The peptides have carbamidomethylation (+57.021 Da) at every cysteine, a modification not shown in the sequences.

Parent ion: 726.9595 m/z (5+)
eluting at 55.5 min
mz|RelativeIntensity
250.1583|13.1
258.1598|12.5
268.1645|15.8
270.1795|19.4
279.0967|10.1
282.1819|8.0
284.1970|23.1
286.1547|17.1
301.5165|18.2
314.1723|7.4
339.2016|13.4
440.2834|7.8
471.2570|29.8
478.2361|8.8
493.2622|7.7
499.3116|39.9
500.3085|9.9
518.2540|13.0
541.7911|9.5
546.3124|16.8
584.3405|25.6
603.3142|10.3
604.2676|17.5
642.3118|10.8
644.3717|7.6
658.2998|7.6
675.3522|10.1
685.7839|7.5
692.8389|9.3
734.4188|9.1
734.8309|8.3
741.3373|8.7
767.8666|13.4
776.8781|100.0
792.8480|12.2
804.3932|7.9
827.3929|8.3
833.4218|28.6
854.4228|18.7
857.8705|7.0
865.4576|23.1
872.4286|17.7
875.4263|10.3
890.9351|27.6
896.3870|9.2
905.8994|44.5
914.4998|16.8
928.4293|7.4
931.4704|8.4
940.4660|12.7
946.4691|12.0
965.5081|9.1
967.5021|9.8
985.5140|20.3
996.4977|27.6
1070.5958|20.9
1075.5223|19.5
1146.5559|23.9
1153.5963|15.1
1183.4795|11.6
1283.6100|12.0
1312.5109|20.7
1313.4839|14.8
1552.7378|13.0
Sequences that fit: {"ALVWSAEATKGEMYDVVDIPATHAEAAEEWRGK": "90%"}
Elemental formula: C161H244N42O52S | Theoretical neutral mass: 3629.7460 Da | Precursor error: +4.1 ppm | Intensity explained: 38% | Measured neutral mass: 3629.761 Da | Order not shown by the fragments: A1-V3, W4-V16, P20-A21, W30-K33
Peak assignments:
546.3124	y4
675.3522	y5
804.3932	y6
875.4263	y7
946.4691	y8
1075.5223	y9
1146.5559	y10
1283.6100	y11
642.3118	y11 2+
692.8389	y12 2+
1552.7378	y14
776.8781	y14 2+
518.2540	y14 3+
833.4218	y15 2+
890.9351	y16 2+
940.4660	y17 2+
284.1970	b3
767.8666	y14-H2O 2+
931.4704	y17-H2O 2+
282.1819	int(IPA)
314.1723	int(DVV)
478.2361	int(PATHA)
Probable second peptide in the scan: VAVLGVGNVALDVAR (2+), giving b3 270.1795, b5 440.2834, y6 644.3717, y9 914.4998, y11 1070.5958

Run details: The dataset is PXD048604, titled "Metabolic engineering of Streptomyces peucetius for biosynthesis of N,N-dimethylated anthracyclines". The sample was obtained from Streptomyces peucetius subsp. caesius. Proteolysis: trypsin. Peptides were fragmented with HCD and the spectra were recorded on Q Exactive HF.